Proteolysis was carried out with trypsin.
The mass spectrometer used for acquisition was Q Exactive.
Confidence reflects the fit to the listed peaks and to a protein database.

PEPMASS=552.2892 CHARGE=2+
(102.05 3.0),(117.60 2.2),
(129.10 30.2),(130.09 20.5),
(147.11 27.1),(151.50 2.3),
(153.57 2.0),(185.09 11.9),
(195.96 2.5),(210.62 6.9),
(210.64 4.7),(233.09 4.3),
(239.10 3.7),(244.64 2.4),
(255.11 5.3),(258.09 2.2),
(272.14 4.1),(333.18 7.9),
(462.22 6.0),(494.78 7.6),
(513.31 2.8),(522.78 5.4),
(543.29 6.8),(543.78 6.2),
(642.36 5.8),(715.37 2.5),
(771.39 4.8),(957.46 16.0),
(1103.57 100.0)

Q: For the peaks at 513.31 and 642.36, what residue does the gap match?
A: The gap amounts to 129.05; the matching residue is glutamate (E) at residue mass 129.04.

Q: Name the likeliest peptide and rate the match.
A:
#1 DRLKEEGEK | 0.99

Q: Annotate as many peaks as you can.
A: 147.11 y1, 333.18 y3, 462.22 y4, 494.78 y8^2, 272.14 b2, 513.31 b4, 642.36 b5, 957.46 b8, 129.10 y1-18, 130.09 y1-17, 255.11 b2-17, 543.29 precursor-18^2, 543.78 precursor-17^2, 1103.57 precursor, 102.05 imm E

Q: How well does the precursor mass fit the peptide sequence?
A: m/z calculated: 552.2882. Resulting error: +1.8 ppm.

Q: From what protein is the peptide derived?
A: Aerobic glycerol-3-phosphate dehydrogenase (glpD, P18158), residues 393 to 401.

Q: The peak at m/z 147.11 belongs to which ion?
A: The peak at m/z 147.11 is the ion y1, which here means the last residue (K), charge 1+.